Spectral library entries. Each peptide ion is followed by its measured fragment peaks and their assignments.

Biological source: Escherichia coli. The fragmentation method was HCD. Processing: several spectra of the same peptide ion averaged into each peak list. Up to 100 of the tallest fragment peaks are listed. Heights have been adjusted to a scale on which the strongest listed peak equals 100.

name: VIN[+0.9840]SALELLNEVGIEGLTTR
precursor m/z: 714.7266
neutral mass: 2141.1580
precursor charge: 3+
MZ, Abundance [%], label
157.13, 5, internal AL-CO
159.08, 4, internal SA
159.09, 3, 
169.13, 3, 
173.13, 8, 
175.12, 25, y1
183.08, 3, 
183.11, 4, 
185.13, 11, internal AL
185.17, 41, a2
186.12, 3, 
187.07, 3, internal EG
197.13, 5, internal LT-H2O
199.18, 3, internal LL-CO
201.12, 19, 
209.10, 3, 
213.16, 17, b2
215.14, 10, internal LT
216.10, 3, internal NE-CO
226.08, 4, internal NE-H2O
227.18, 4, internal LL
228.13, 5, internal LN
242.15, 3, 
244.09, 14, internal NE
249.16, 4, 
254.15, 4, 
256.09, 4, 
270.18, 5, internal VGI
273.19, 3, 
274.19, 4, 
276.17, 3, y2
284.20, 3, 
291.20, 3, 
304.16, 3, 
311.24, 4, 
314.17, 4, internal ALE
328.19, 4, b3
339.23, 3, 
356.26, 3, 
367.23, 5, 
374.27, 18, 
377.22, 8, y3
385.24, 12, 
386.27, 3, 
389.23, 4, 
392.28, 11, 
401.23, 3, 
403.25, 8, 
404.28, 19, 
410.20, 5, 
447.24, 4, 
486.26, 5, b5
516.24, 3, 
516.65, 3, 
547.32, 39, y5
599.34, 3, b6
602.35, 5, 
611.31, 3, 
676.36, 59, y6
697.38, 3, 
705.39, 3, 
728.38, 15, b7
746.37, 3, 
751.86, 3, 
761.89, 4, 
762.39, 10, 
789.44, 14, y7
808.42, 3, 
819.40, 17, 
822.43, 3, 
823.45, 3, b8-H2O
826.46, 3, 
828.47, 3, y8-H2O
829.47, 3, 
838.41, 3, 
841.47, 18, b8
845.48, 15, 
846.47, 100, y8
888.49, 4, 
907.47, 4, 
941.48, 3, 
944.54, 5, 
945.54, 30, y9
947.53, 3, 
954.56, 4, b9
955.53, 3, 
956.50, 5, y18-H2O^2
985.49, 3, 
1015.57, 9, 
1016.51, 9, 
1063.56, 4, 
1068.60, 3, b10
1074.58, 9, y10
1103.54, 10, 
1154.59, 3, 
1188.62, 9, y11
1189.63, 10, y11+i
1197.64, 12, b11
1201.65, 4, 
1216.62, 3, 
Estimated probability: 0.99

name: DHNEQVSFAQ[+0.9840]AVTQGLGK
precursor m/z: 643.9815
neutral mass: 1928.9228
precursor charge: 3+
MZ, Abundance [%], label
136.08, 37, 
143.12, 17, 
147.11, 36, y1
155.08, 19, 
157.06, 18, 
157.13, 29, 
173.09, 19, 
173.13, 19, 
174.09, 20, 
175.12, 47, 
177.10, 49, 
178.05, 15, 
183.11, 13, 
183.15, 14, 
185.06, 12, 
185.13, 18, 
185.16, 47, 
186.12, 17, y2-H2O
187.14, 14, 
193.10, 13, 
197.13, 13, 
199.14, 13, 
201.12, 43, 
202.08, 24, 
204.13, 53, y2
205.10, 29, 
207.11, 21, 
210.03, 23, 
213.16, 21, 
214.12, 20, 
215.14, 17, 
216.10, 18, 
217.14, 29, 
218.15, 15, 
219.11, 15, 
221.13, 28, 
226.00, 18, 
226.08, 17, 
229.12, 23, 
230.11, 12, 
244.09, 32, 
251.12, 19, 
253.09, 27, b2
254.15, 15, 
262.12, 63, 
272.13, 18, internal AQ[+0.9840]A
285.12, 23, 
287.14, 22, internal TQG
288.20, 46, 
313.19, 15, 
325.15, 13, 
328.19, 17, 
329.19, 14, internal VTQ
333.19, 17, 
343.16, 19, 
356.16, 18, 
369.22, 24, 
372.22, 13, 
374.24, 57, y4
396.67, 13, b7-H2O^2
405.67, 16, b7^2
416.30, 81, 
432.25, 16, 
470.20, 19, b8-H2O^2
485.27, 29, y5-NH3
496.18, 20, b4
502.30, 13, y5
552.31, 15, 
557.34, 73, 
603.35, 100, y6
624.24, 47, b5
632.30, 22, 
648.33, 15, 
702.42, 57, y7
723.30, 37, b6
729.38, 34, 
737.39, 13, 
744.41, 17, 
745.38, 13, 
746.39, 26, 
773.45, 67, y8
776.40, 17, 
792.32, 73, b7-H2O
795.41, 14, 
800.42, 33, 
810.34, 36, b7
824.49, 33, 
858.47, 14, 
859.47, 23, 
862.46, 45, 
864.50, 19, 
872.50, 62, 
888.49, 29, 
902.49, 32, y9
918.98, 15, 
939.40, 19, b8-H2O
957.40, 13, b8
973.54, 22, y10
1000.59, 12, 
1028.43, 15, b9
Estimated probability: 0.99